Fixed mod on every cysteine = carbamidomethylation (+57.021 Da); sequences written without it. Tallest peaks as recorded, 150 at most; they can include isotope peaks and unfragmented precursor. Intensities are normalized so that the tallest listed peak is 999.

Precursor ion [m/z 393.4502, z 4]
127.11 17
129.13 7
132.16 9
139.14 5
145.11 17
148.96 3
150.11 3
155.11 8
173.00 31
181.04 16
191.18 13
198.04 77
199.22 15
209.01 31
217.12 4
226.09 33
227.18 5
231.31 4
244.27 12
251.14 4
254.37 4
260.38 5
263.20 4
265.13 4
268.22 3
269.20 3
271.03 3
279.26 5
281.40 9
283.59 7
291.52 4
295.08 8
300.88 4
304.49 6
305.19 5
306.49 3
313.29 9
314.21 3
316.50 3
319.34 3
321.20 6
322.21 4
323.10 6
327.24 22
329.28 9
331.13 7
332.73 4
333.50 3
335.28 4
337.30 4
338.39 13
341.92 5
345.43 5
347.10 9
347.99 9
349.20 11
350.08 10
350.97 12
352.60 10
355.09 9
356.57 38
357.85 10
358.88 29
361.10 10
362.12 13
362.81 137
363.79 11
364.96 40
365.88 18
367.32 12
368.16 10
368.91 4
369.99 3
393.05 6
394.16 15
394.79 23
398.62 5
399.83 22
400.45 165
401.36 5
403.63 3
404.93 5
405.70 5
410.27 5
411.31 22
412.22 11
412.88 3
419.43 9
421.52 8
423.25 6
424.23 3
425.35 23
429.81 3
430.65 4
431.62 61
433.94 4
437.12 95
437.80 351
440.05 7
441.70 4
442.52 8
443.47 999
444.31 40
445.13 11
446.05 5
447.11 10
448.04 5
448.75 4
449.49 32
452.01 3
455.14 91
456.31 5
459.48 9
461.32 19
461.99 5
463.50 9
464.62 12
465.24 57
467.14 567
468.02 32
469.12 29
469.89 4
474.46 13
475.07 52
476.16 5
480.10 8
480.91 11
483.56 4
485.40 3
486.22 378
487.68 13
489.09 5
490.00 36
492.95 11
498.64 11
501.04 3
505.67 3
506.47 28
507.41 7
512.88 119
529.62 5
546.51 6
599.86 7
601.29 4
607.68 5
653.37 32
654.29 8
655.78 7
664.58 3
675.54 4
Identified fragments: 506.47 = y4 | 653.37 = y5 +F | 327.24 = y5^2 | 400.45 = y9^3 | 443.47 = y10^3 +E | 467.14 = y11^3 +A | 486.22 = y12^3 +G | 173.00 = b2 +DG | 437.12 = b11^3 | 226.09 = b3-H2O | 507.41 = y4 isotope | 654.29 = y5 isotope
Proposed sequence: DGAENRFKFSRML
Confidence: 99%
Modified residues: none | Calculated mass: 1569.7722 Da | Protein match: Multifunctional protein ura1 (ura1, Q09794) | Protein positions: 1124-1136 | Organism: Schizosaccharomyces pombe

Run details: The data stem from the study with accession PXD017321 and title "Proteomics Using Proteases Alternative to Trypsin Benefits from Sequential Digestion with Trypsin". The sample was sourced from Schizosaccharomyces pombe OY26. Conditions of this sample: strain: oy26; material: whole cell lysate; extract: in-gel digest with AspN. The digestion used Asp-N. Instrument: LTQ Orbitrap Elite; fragmentation: CID. The fragment scans are low resolution (about ±0.5 m/z).